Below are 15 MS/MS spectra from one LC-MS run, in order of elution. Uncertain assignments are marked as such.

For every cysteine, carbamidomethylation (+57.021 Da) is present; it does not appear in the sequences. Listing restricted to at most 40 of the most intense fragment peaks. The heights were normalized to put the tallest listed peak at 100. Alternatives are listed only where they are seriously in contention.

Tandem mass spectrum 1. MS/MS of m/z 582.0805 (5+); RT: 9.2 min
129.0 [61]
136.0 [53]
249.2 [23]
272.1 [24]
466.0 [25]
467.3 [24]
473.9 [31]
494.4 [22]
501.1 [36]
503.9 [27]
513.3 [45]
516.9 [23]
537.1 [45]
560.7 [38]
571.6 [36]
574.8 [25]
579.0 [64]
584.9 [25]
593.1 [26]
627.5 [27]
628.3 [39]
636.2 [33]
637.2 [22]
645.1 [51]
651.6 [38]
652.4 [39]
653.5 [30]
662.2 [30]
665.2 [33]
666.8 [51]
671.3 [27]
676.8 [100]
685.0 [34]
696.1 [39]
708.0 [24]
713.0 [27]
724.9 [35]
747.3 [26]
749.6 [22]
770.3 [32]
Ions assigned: 136.0 = Imm-Y, 272.1 = y2, 467.3 = b8²⁺, 513.3 = b13³⁺, 537.1 = y4, 652.4 = b11²⁺, 665.2 = y5
Interpretation: KDNRHPQGQNQPHMAPNYQQHQPR, 90%
Modifications: none; Precursor mass error: +0.3 ppm; Source protein: La-related protein Larp4B (Larp4B, Q9I7T7)

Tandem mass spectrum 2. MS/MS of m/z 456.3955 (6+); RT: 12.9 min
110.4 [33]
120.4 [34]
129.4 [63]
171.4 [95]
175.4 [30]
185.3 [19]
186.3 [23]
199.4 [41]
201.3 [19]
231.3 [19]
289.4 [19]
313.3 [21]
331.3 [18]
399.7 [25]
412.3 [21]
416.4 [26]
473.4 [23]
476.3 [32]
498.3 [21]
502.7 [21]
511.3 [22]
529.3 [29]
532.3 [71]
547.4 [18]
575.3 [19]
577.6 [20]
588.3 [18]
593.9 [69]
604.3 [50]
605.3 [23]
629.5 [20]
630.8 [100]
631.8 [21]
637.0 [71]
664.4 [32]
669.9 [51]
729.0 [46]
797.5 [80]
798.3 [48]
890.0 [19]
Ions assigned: 110.4 = Imm-H, 171.4 = a2, 175.4 = y1, 199.4 = b2, 399.7 = y7²⁺, 416.4 = y3, 511.3 = b5-H2O, 529.3 = b5, 532.3 = y13³⁺, 547.4 = y4, 593.9 = y15³⁺, 604.3 = y5, 605.3 = y5+i, 637.0 = y16³⁺, 669.9 = y17³⁺, 729.0 = y12²⁺, 797.5 = y13²⁺, 890.0 = y15²⁺
Interpretation: VVDNTVVVEGKHEEREDGHGMIQR, 99%
Modifications: none; Precursor mass error: -0.2 ppm; Source protein: Heat shock protein 27 (Hsp27, P02518)

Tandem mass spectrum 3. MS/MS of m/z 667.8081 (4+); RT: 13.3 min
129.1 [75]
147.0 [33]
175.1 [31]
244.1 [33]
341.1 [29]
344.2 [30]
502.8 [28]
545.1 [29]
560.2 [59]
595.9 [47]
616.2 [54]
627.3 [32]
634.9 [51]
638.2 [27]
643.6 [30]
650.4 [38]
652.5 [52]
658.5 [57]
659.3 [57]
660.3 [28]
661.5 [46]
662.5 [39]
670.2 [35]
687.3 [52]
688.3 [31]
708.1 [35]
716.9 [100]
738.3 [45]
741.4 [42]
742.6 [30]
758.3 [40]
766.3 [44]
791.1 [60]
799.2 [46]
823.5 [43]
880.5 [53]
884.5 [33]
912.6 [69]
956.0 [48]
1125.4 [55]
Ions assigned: 129.1 = y1-H2O, 147.0 = y1, 244.1 = b2, 344.2 = b7²⁺, 545.1 = b5, 616.2 = b6, 627.3 = y12²⁺, 643.6 = b14-NH3²⁺, 661.5 = y20³⁺, 687.3 = b7, 708.1 = b15²⁺, 741.4 = y14²⁺, 758.3 = b8, 791.1 = y15²⁺, 912.6 = y18²⁺, 956.0 = y19²⁺, 1125.4 = y11
Interpretation: KDETAAAASGGEVDIKTEDSSGDGETK, 99%
Modifications: none; Precursor mass error: +1.4 ppm; Source protein: Moira, isoform B (mor, A0A0B4JDA0)

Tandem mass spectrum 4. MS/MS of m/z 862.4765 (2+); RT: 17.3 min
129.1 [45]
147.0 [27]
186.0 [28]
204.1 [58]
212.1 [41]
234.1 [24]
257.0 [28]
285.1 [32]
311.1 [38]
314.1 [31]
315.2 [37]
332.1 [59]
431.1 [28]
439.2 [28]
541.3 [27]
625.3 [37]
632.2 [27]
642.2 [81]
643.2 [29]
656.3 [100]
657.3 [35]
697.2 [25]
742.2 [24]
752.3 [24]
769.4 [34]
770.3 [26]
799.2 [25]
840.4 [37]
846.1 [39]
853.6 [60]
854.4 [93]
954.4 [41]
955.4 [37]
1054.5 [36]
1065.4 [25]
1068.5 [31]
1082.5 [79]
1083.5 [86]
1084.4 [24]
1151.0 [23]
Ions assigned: 129.1 = a1 or y1-H2O, 147.0 = y1, 186.0 = y2-H2O, 204.1 = y2, 311.1 = b3-H2O, 314.1 = y3-H2O, 332.1 = y3, 431.1 = y4, 541.3 = b5, 642.2 = y6, 643.2 = y6+i, 656.3 = b6, 657.3 = b6+i, 697.2 = b13²⁺, 752.3 = b7-NH3 or y7-H2O, 769.4 = b7, 770.3 = y7, 840.4 = b8, 853.6 = precursor-H2O²⁺, 854.4 = precursor-NH3²⁺, 954.4 = b9, 955.4 = y9, 1065.4 = b10-NH3, 1068.5 = y10, 1082.5 = b10
Interpretation: RATVIDLANQPNVQGK, 99%
Modifications: none; Precursor mass error: +0.4 ppm

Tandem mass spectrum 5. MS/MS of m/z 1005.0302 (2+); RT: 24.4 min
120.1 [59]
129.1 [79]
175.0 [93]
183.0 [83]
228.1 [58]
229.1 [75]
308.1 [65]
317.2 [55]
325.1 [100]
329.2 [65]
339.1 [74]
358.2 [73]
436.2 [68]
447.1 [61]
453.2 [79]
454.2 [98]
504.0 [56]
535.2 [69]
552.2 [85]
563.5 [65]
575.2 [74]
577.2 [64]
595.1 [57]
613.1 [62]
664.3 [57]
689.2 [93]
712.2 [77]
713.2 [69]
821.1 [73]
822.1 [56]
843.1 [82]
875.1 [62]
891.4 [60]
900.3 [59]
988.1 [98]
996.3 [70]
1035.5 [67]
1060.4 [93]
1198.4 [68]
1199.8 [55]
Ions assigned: 129.1 = y1-H2O, 228.1 = y2-H2O, 308.1 = b3-NH3, 325.1 = b3, 453.2 = b4, 535.2 = b5-NH3, 552.2 = b5, 712.2 = b6, 843.1 = y16²⁺, 996.3 = precursor-H2O²⁺, 1198.4 = y12
Interpretation: NPIQVCVGSLDLAATHSVK, 90%
Modifications: only the fixed ones; Precursor mass error: +2.3 ppm; Source protein: RNA helicase (Dmel\CG7878, Q7K4L8)

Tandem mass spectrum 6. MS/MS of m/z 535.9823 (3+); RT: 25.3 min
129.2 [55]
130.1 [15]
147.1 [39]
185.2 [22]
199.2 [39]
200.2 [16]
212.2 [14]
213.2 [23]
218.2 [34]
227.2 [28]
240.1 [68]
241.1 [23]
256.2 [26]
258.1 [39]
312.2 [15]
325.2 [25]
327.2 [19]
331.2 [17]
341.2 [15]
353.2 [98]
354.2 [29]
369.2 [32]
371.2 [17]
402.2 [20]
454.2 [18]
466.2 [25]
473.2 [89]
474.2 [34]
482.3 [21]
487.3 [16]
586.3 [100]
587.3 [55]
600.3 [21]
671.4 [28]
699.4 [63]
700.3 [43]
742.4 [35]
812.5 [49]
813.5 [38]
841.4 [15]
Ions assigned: 129.2 = y1-H2O, 147.1 = y1, 199.2 = a2, 227.2 = b2, 466.2 = y4-NH3
Interpretation: LLVLASGLDQLQAHK, 60% / another sequence or form, 40%

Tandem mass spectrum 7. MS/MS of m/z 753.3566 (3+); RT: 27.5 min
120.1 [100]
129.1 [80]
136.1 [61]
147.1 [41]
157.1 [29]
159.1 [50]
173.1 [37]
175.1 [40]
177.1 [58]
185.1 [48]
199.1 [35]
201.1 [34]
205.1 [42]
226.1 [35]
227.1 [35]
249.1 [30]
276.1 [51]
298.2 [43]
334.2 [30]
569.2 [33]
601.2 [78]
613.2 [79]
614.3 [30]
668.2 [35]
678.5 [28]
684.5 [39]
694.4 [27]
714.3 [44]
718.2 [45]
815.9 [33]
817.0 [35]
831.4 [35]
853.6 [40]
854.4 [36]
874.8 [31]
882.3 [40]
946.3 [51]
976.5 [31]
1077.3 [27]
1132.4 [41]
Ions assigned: 120.1 = Imm-F, 157.1 = y1-H2O, 175.1 = y1, 177.1 = a2, 205.1 = b2, 334.2 = b3, 601.2 = y5, 694.4 = y12-H2O²⁺, 714.3 = y6, 976.5 = y8, 1077.3 = y9
Interpretation: GFEFAGEDEKATFDLPTEVR, 90%
Modifications: none; Precursor mass error: -2.6 ppm

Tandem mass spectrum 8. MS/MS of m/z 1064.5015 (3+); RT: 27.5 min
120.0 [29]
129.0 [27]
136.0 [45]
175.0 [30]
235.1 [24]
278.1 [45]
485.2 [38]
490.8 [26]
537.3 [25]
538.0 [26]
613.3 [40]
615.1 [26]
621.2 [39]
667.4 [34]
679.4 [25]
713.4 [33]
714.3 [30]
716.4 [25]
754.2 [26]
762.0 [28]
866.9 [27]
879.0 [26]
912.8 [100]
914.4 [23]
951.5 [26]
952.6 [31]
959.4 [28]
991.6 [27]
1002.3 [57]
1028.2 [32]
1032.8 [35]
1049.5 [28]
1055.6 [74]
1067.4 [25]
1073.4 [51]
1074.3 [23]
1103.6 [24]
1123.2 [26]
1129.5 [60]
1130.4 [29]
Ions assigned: 120.0 = Imm-F, 136.0 = Imm-Y, 175.0 = y1, 278.1 = b2, 537.3 = y11²⁺, 621.2 = y13²⁺, 713.4 = y15²⁺, 912.8 = y19²⁺, 959.4 = y10-NH3, 1049.5 = y22²⁺, 1073.4 = y11, 1074.3 = y11+i
Interpretation: YNFSAVDLAISSVPSNTPSPAPSDGSSGSSHR, 60% / another sequence or form, 40%

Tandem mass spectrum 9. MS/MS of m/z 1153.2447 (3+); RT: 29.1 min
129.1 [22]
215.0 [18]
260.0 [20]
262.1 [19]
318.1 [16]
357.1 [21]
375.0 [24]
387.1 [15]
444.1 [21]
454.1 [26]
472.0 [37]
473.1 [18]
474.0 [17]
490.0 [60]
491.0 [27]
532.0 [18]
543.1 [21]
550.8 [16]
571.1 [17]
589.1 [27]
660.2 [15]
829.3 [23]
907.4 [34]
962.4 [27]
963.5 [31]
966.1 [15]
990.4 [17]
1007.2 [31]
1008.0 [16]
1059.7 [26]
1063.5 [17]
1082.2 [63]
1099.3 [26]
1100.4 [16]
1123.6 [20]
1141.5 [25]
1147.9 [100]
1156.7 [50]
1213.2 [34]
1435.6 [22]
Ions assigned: 215.0 = b2, 262.1 = y2, 571.1 = b5, 962.4 = y8, 963.5 = y24³⁺, 966.1 = y16²⁺, 1059.7 = b18²⁺, 1082.2 = y27³⁺, 1099.3 = y9, 1100.4 = y9+i, 1123.6 = b19²⁺
Interpretation: VDLENTIQSLREELSFKDQIHSQEINESR, 90%
Modifications: none; Precursor mass error: +0.0 ppm; Source protein: Lamin Dm0 (Lam, P08928)

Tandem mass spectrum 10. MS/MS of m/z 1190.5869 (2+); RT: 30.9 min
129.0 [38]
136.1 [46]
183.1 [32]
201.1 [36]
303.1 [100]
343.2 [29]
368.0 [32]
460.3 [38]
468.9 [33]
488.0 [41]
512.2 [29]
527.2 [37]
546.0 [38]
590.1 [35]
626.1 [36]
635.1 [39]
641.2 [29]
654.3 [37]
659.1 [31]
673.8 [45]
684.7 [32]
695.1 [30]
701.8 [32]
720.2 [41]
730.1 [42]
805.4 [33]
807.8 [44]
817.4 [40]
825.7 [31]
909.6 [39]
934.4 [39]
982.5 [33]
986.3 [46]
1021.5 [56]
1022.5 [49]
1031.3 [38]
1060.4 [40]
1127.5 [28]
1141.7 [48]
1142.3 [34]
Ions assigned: 303.1 = y2, 488.0 = b5, 546.0 = y4, 720.2 = y6, 730.1 = b7, 825.7 = y14²⁺, 934.4 = y8, 982.5 = y17²⁺, 986.3 = b9, 1021.5 = y9
Interpretation: SSLEAELKQELMSTLSSQDQR, 90%
Modifications: none; Precursor mass error: +0.2 ppm

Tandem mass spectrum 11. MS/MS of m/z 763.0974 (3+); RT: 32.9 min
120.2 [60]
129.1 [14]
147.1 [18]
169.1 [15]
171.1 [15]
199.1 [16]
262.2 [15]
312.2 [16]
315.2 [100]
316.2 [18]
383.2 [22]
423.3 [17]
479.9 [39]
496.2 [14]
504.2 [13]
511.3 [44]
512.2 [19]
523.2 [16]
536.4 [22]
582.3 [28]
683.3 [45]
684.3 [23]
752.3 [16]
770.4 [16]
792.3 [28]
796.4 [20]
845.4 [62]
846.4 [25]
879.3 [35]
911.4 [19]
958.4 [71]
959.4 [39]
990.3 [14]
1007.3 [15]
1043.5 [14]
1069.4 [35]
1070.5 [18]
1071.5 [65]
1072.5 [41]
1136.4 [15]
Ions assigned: 120.2 = Imm-F, 147.1 = y1, 315.2 = y3, 423.3 = b7²⁺, 479.9 = b8²⁺, 511.3 = y5, 512.2 = y5+i, 536.4 = b9²⁺, 582.3 = y6, 683.3 = y7, 684.3 = y7+i, 796.4 = y8, 845.4 = b7, 846.4 = b7+i, 911.4 = y9, 958.4 = b8, 959.4 = b8+i, 1043.5 = a9, 1069.4 = y11, 1070.5 = y11+i, 1071.5 = b9, 1072.5 = b9+i
Interpretation: TFRPTLELLFGTDITAPVPAK, 99%
Modifications: none; Precursor mass error: +3.5 ppm; Source protein: Mediator of RNA polymerase II transcription subunit 15 (MED15, Q9Y149)

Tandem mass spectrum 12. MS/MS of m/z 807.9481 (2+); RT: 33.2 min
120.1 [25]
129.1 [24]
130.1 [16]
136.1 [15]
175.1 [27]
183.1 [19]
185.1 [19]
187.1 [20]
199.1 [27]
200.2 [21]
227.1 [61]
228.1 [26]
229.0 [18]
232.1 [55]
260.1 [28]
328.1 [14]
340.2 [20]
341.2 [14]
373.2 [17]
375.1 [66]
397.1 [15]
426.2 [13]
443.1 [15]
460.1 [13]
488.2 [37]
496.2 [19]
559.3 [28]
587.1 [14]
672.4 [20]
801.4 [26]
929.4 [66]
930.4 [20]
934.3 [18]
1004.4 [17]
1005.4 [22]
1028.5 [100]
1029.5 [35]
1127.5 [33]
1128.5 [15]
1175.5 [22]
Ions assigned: 175.1 = y1, 232.1 = a2, 260.1 = b2, 373.2 = y3, 375.1 = b3, 460.1 = a4, 488.2 = b4, 559.3 = y5, 587.1 = b5, 672.4 = y6, 801.4 = y7, 929.4 = y8, 930.4 = y8+i, 1028.5 = y9, 1029.5 = y9+i, 1127.5 = y10, 1128.5 = y10+i
Interpretation: CVDLVVQELSVVVR, 99%
Modifications: only the fixed ones; Precursor mass error: +0.4 ppm; Source protein: Dynamin (shi, P27619)

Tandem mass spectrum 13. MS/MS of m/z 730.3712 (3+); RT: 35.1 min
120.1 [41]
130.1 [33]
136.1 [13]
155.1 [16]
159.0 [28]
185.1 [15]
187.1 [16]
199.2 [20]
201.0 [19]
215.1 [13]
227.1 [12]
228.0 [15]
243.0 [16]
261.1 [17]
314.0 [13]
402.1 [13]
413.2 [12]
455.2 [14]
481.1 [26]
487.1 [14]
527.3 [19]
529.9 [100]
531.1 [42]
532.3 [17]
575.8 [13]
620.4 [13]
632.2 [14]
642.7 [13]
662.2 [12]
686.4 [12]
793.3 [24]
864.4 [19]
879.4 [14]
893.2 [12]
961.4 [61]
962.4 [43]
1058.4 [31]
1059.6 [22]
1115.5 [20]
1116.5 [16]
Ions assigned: 120.1 = Imm-F, 159.0 = Imm-W, 413.2 = b4, 481.1 = y8²⁺, 529.9 = y9²⁺, 662.2 = y5, 793.3 = y6, 864.4 = y7, 961.4 = y8, 962.4 = y8+i, 1058.4 = y9, 1059.6 = y9+i, 1115.5 = y10, 1116.5 = y10+i
Interpretation: VANQMVASWSGPPAMLNIFR, 90%
Modifications: none; Precursor mass error: -0.2 ppm; Source protein: Transcription initiation factor TFIID subunit 2 (Taf2, Q24325)

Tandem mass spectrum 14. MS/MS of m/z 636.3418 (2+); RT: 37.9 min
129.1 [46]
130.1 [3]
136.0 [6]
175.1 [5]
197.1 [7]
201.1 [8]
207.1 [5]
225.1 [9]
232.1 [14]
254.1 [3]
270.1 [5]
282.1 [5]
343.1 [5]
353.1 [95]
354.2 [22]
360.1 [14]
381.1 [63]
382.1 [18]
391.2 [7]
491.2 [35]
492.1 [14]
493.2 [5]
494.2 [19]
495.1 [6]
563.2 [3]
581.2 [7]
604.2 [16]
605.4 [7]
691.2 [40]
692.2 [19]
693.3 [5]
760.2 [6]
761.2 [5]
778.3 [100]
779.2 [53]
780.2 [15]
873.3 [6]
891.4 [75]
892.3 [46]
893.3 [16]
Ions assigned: 175.1 = y1, 197.1 = a2, 207.1 = b2-H2O, 225.1 = b2, 232.1 = y2, 254.1 = a3, 282.1 = b3, 343.1 = y3-NH3, 353.1 = a4, 360.1 = y3, 381.1 = b4, 382.1 = b4+i, 491.2 = y4, 492.1 = y4+i, 494.2 = b5, 495.1 = b5+i, 563.2 = b6-H2O, 581.2 = b6, 604.2 = y5, 605.4 = y5+i, 691.2 = y6, 692.2 = y6+i, 760.2 = y7-H2O, 778.3 = y7, 779.2 = y7+i, 873.3 = y8-H2O, 891.4 = y8, 892.3 = y8+i
Interpretation: [Gln->pyro-Glu]-QLGVLSSIMQGR, 99%
Modifications: cyclisation to pyroglutamate on the N-terminus; Precursor mass error: -1.0 ppm; Source protein: Integrator complex subunit 1 (IntS1, Q9W1C5)

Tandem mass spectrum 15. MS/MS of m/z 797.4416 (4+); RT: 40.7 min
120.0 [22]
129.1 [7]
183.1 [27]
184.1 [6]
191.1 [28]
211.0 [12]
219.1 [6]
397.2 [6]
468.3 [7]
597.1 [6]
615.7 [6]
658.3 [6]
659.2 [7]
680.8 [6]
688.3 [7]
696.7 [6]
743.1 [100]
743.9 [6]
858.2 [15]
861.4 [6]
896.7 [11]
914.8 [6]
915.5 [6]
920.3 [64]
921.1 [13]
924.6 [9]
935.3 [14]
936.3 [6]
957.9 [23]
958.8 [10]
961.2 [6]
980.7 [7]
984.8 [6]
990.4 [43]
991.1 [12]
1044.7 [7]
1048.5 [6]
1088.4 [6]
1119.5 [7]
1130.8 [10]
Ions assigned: 120.0 = Imm-F, 129.1 = y1-H2O, 191.1 = a2, 219.1 = b2, 468.3 = y7²⁺, 597.1 = b6-H2O, 658.3 = y5, 688.3 = y11²⁺, 696.7 = y17³⁺, 858.2 = y22³⁺ or y14²⁺, 896.7 = y23³⁺, 920.3 = y24³⁺, 935.3 = y7, 936.3 = y7+i, 957.9 = y25³⁺, 980.7 = y16²⁺, 990.4 = y26³⁺, 1044.7 = y17²⁺, 1048.5 = y8, 1119.5 = y9, 1130.8 = y19²⁺
Interpretation: AFPLADAQLTAKIMNLLQQALNYNQLRK, 99%
Modifications: none; Precursor mass error: -0.3 ppm; Source protein: NHP2-like protein 1 homolog (hoip, Q9U3Z7)

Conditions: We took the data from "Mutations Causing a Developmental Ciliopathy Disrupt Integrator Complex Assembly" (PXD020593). The study covers Drosophila melanogaster and Homo sapiens. Enzyme used for proteolysis: trypsin. Instrument: Orbitrap Fusion. Fragment masses are of low resolution, good to about 0.5 m/z.